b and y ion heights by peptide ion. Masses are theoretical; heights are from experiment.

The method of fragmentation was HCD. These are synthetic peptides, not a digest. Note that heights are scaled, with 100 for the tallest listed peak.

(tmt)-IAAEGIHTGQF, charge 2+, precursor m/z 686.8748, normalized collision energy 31
166.09 3 y1
294.14 3 y2
343.25 8 b1
414.29 6 b2
461.27 45 b7^2+
485.33 5 b3
511.80 28 b8^2+
540.31 19 b9^2+
589.27 16 y5
604.34 44 b10^2+
614.37 14 b4
671.39 51 b5
759.38 3 y7
784.48 100 b6
921.54 20 b7
1030.50 4 y10

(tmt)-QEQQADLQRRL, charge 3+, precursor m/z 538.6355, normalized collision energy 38
132.10 1 y1
222.66 1 y3^2+
286.68 48 y4^2+
288.20 7 y2
343.23 100 y5^2+
358.23 27 b1
400.74 4 y6^2+
436.26 3 y7^2+
487.27 50 b2
500.29 3 y8^2+
564.32 10 y9^2+
615.33 37 b3
628.84 7 y10^2+
663.85 7 b9^2+
685.45 7 y5
743.39 11 b4
800.47 1 y6
814.43 3 b5
929.45 25 b6

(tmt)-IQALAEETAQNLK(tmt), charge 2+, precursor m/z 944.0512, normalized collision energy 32
343.25 100 b1
376.28 97 y1
471.31 90 b2
489.36 41 y2
542.35 91 b3
603.40 52 y3
655.43 96 b4
726.47 61 b5
731.46 36 y4
772.93 2 y12^2+
802.50 36 y5
855.51 51 b6
903.55 45 y6
984.56 47 b7
1032.59 44 y7
1085.60 27 b8
1156.64 18 b9
1161.63 46 y8
1232.67 66 y9
1284.70 20 b10
1345.75 32 y10
1398.74 21 b11
1416.79 31 y11
1511.83 19 b12
1544.85 40 y12

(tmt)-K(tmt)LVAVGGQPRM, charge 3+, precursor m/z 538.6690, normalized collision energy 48
150.06 6 y1
294.22 100 b1^2+
306.16 2 y2
350.76 93 b2^2+
400.29 97 b3^2+
403.21 26 y3
435.81 86 b4^2+
485.35 29 b5^2+
513.86 35 b6^2+
531.27 3 y4
542.37 23 b7^2+
587.43 23 b1
588.29 4 y5
606.40 4 b8^2+
645.31 28 y6
700.51 11 b2
744.38 15 y7
799.58 8 b3
815.42 23 y8
870.62 7 b4
914.49 13 y9
1026.71 3 b6
1027.57 10 y10

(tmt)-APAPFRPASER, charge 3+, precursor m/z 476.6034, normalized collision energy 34
175.12 72 y1
280.15 23 y5^2+
301.21 50 b1
304.16 2 y2
358.20 4 y6^2+
391.19 4 y3
398.26 3 b2
431.73 1 y7^2+
435.26 59 b6^2+
462.23 7 y4
469.30 100 b3
480.26 8 y8^2+
483.79 1 b7^2+
515.78 2 y9^2+
519.31 8 b8^2+
559.28 78 y5
562.82 13 b9^2+
564.30 53 y10^2+
627.35 54 b10^2+
713.42 6 b5

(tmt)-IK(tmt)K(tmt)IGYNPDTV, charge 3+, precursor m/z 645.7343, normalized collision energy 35
118.09 10 y1
219.13 35 y2
343.25 6 b1
350.76 3 b2^2+
431.21 19 y4
529.39 10 b3^2+
585.93 13 b4^2+
614.44 16 b5^2+
695.97 16 b6^2+
752.99 100 b7^2+
859.03 48 b9^2+
909.56 3 b10^2+

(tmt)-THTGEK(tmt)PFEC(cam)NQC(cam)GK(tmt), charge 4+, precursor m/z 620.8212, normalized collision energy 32
234.64 2 b2^2+
285.17 3 b3^2+
297.17 10 y3^2+
313.68 2 b4^2+
331.22 3 b1
361.20 2 y4^2+
371.55 10 b6^3+
376.28 16 y1
378.20 8 b5^2+
403.90 5 b7^3+
433.30 100 y2
452.93 8 b8^3+
468.28 10 b2
495.94 19 b9^3+
549.29 14 b10^3+
556.83 99 b6^2+
569.32 2 b3
575.97 1 y10^3+
587.30 27 b11^3+
593.33 94 y3
605.35 4 b7^2+
626.35 1 b4
629.99 26 b12^3+
678.89 17 b8^2+
683.33 2 b13^3+
684.82 2 y9^2+
702.34 2 b14^3+
721.39 12 y4
743.41 44 b9^2+
755.39 5 b5
823.42 15 b10^2+
835.43 5 y5
863.44 2 y10^2+
880.45 33 b11^2+
944.47 15 b12^2+
995.46 2 y6